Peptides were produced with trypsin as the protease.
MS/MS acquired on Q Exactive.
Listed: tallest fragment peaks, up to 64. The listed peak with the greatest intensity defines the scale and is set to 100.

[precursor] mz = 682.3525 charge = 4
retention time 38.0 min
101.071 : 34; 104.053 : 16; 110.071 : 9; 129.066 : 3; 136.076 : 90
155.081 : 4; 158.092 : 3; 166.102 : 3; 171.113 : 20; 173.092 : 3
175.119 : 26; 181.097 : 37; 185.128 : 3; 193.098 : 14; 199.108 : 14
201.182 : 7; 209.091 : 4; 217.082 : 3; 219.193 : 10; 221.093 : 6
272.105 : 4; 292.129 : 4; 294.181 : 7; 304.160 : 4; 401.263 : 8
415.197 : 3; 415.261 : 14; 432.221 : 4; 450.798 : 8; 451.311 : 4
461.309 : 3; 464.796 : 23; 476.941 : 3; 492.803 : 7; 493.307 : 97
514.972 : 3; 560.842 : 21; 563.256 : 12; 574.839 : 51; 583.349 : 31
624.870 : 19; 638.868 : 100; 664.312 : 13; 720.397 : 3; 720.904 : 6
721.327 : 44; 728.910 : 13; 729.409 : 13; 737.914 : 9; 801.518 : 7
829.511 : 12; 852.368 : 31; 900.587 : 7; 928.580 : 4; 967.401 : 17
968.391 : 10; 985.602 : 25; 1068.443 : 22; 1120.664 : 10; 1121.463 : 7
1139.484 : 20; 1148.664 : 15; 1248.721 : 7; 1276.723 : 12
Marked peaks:
ion	m/z
y1 +R	175.119
y2 +E	304.160
y3 +Q	432.221
y4 +M	563.256
y5 +T	664.312
y6 +G	721.327
y7 +M	852.368
y8 +D	967.401
y9 +T	1068.443
y10 +A	1139.484
b1 +(itraq8)-R	461.309
b5	829.511
b5^2	415.261
b6 +V	928.580
b6^2	464.796
b7 +G	985.602
b7^2	493.307
b8 +Y	1148.664
b8^2	574.839
b9 +Q	1276.723
b9^2	638.868
b11^2 +PT	737.914
y1-17	158.092
y3-17	415.197
y10-18	1121.463
b11-18^2	728.910
b11-17^2	729.409
a5	801.518
a6	900.587
internal AT-18	155.081
internal AV	171.113
internal AT	173.092
internal PT-18	181.097
internal LA	185.128
internal GY-28	193.098
internal PT	199.108
internal TD	217.082
internal GY	221.093
internal YQ	292.129
Q immonium	101.071
M immonium	104.053
Y immonium	136.076
First choice: (itraq8)-RIPSAVGYQPTLATDMGTMQER
Confidence in the match: secure, 99%
Modifications: an iTRAQ 8-plex tag on the N-terminus | Molecular formula: C109[13C]7H192N33[15N]O37S2 | Error: -0.9 ppm | Share of listed intensity explained: 82% | Cleavages seen: 17 of 21 | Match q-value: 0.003 | Order not fixed by the main ion series: I2-A5, P10-T11